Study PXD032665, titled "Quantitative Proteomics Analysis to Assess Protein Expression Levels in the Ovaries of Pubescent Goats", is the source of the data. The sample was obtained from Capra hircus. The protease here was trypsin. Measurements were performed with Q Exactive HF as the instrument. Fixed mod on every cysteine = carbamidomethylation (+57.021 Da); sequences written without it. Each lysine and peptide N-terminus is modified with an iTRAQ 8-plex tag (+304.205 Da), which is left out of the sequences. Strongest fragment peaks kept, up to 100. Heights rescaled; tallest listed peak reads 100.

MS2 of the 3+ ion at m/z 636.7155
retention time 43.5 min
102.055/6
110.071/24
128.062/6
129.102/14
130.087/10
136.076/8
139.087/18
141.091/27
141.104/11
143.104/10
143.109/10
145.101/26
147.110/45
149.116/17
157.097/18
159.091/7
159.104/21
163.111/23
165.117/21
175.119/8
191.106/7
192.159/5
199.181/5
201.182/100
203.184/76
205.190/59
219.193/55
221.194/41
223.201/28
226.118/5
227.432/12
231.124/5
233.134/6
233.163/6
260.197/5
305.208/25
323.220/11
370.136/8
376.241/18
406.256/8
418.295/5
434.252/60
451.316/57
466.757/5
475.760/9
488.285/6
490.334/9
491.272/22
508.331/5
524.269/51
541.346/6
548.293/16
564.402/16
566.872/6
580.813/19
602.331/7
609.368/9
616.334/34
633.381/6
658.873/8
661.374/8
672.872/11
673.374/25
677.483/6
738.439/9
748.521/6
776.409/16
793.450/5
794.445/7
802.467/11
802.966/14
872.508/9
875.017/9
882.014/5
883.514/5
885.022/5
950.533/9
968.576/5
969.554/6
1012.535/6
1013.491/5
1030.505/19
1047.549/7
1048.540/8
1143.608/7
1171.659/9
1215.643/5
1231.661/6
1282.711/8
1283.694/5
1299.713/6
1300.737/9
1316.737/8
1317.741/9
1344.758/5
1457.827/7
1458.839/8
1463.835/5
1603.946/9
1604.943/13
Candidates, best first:
1. ENLDRDIALLK (confidence 0.99)
Modified residues: only the fixed ones
Chemical formula: C70[13C]14H146N22[15N]2O25
Share of listed intensity explained: 27%
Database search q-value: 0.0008
Observed mass: 1907.125 Da
Explained peaks: 451.316 y1, 564.402 y2, 677.483 y3, 748.521 y4, 566.872 y7²⁺, 434.252 b1, 548.293 b2, 661.374 b3, 776.409 b4, 466.757 b5²⁺, 1047.549 b6, 524.269 b6²⁺, 580.813 b7²⁺, 1231.661 b8, 616.334 b8²⁺, 1344.758 b9, 672.872 b9²⁺, 1457.827 b10, 1030.505 b6-NH3, 1143.608 b7-NH3, 406.256 a1, 633.381 a3, 1316.737 a9, 102.055 Imm-E, 1317.741 a9+i, 1458.839 b10+i